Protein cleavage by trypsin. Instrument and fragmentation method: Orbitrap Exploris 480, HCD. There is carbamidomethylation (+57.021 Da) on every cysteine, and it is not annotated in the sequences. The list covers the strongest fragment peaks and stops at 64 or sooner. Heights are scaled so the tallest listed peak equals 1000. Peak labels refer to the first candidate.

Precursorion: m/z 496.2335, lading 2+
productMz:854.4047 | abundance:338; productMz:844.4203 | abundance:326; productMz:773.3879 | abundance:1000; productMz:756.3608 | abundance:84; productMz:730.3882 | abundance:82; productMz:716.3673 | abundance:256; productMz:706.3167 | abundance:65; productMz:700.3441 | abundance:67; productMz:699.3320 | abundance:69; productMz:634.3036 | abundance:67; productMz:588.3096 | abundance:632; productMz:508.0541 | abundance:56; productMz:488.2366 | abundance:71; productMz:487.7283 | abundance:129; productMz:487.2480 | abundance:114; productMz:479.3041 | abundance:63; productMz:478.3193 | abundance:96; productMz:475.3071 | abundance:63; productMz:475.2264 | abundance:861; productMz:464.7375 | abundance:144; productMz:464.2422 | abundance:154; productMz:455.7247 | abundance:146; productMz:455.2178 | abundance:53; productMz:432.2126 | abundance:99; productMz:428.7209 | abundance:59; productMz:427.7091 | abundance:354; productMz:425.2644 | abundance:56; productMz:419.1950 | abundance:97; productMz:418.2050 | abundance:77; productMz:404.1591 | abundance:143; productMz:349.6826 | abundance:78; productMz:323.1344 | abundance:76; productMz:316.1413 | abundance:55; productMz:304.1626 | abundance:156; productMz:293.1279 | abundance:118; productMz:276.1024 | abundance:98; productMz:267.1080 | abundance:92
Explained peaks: 304.1626: y2 +ER, 418.2050: y3 +N, 475.2264: y4 +G, 588.3096: y5 +L, 716.3673: y6 +Q, 773.3879: y7 +G, 844.4203: y8 +A, 276.1024: b3 +M[Oxidation]AG, 404.1591: b4 +Q, 349.6826: y6-H2O++, 756.3608: y7-NH3
Likeliest peptide: M[Oxidation]AGQLGNER [0.99]
Monoisotopic mass: 990.4553 Da
Matched intensity: 57%
Bond coverage: 7 of 8
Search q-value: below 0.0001
Measured neutral mass: 990.452 Da